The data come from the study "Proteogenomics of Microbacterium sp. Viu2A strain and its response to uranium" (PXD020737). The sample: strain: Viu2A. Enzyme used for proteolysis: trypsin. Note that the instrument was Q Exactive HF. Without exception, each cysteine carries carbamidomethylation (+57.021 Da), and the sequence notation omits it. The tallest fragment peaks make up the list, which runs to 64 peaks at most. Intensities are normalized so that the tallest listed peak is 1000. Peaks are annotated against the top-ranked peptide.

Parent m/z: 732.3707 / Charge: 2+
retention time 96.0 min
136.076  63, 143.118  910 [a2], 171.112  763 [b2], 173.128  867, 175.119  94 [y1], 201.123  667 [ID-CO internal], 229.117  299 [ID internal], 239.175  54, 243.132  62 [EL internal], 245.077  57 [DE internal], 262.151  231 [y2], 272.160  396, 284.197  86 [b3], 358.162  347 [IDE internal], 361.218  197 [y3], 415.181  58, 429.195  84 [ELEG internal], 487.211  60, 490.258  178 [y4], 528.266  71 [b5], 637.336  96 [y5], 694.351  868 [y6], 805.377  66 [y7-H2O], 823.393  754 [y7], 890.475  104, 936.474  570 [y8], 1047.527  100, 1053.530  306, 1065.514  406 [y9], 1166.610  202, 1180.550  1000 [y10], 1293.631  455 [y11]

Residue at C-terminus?
Arginine, R.

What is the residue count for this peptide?
Number of residues: 13.

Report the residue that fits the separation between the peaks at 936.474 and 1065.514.
The difference is 129.040, which corresponds to glutamate (E), residue mass 129.043.

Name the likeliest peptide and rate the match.
AVIDELEGFEVSR
Confidence: high, 99%

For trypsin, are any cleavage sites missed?
The peptide contains none.

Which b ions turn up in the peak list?
b2, b3 and b5.